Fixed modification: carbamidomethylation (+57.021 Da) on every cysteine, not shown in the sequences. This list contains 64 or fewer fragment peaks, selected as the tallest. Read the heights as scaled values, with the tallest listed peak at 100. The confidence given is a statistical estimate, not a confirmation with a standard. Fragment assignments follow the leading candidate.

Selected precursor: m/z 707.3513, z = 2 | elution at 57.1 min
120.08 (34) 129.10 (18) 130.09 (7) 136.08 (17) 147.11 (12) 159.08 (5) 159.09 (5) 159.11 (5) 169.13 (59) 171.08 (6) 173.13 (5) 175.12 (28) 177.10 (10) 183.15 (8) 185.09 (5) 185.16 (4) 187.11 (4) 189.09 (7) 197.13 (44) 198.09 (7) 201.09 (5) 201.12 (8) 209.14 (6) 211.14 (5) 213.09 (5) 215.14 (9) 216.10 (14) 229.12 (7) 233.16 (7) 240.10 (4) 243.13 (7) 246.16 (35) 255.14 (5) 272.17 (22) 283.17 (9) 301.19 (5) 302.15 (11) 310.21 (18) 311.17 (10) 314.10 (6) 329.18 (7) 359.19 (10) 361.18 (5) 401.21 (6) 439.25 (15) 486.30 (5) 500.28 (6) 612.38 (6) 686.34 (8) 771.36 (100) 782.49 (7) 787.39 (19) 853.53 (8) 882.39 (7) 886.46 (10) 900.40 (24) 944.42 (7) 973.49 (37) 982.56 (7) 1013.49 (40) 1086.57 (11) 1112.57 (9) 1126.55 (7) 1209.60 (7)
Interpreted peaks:
y1: 175.12
y2: 246.16
y3: 361.18
y7: 771.36
y8: 900.40
y9: 1013.49
y11: 1209.60
b3: 302.15
b4: 401.21
y8-H2O: 882.39
a2: 177.10
int PVL: 310.21
int PVLE: 439.25
immonium F: 120.08
Leading candidate: GFPVLEPSPEDAR - 99%
Modifications: none
Molecular formula: C63H96N16O21
Intensity explained: 40%
Backbone bonds with an ion: 8 of 12
Protein: AP-5 complex subunit beta-1 (Ap5b1, Q3TAP4)
Protein positions: 251-263
Neutral mass: 1412.688 Da
Order not fixed by the main ion series: G1-F2, P7-E10

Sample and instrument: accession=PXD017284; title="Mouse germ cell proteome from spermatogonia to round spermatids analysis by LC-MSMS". The origin of the sample is Mus musculus. The sample: material: male germ cells; fraction: fraction 1. Digestion was done with trypsin. Tandem mass spectra were obtained on Q Exactive HF by means of HCD fragmentation.